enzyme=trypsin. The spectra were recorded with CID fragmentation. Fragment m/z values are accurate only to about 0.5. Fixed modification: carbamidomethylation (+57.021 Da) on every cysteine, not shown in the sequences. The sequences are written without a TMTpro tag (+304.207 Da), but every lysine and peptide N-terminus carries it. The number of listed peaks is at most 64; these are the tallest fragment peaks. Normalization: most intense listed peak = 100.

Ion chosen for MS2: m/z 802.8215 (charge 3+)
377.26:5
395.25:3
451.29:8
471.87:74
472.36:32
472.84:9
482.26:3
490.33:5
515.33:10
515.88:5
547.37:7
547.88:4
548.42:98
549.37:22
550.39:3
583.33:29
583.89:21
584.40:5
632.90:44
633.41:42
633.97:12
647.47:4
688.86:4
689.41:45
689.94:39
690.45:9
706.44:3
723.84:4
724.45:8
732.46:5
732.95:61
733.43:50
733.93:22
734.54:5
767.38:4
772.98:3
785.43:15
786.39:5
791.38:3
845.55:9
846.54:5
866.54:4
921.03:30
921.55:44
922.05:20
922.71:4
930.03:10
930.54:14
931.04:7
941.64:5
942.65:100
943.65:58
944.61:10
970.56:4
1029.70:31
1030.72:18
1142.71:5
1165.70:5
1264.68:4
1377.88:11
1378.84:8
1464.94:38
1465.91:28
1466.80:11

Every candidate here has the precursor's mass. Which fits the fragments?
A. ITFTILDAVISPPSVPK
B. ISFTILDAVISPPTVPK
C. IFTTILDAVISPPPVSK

ISFTILDAVISPPTVPK, candidate B. Ion types: b and y; matched: 6 for A, 14 for B and 4 for C.

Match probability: 99%
Assignments:
451.29: y1
548.42: y2
647.47: y3
845.55: y5
942.65: y6
471.87: y6++
1029.70: y7
515.33: y7++
1142.71: y8
866.54: b5
1165.70: b8
583.33: b8++
1264.68: b9
632.90: b9++
1377.88: b10
689.41: b10++
1464.94: b11
732.95: b11++
930.54: b15++
921.03: b15-H2O++
549.37: y2 13C
846.54: y5 13C
943.65: y6 13C
1030.72: y7 13C
1378.84: b10 13C
1465.91: b11 13C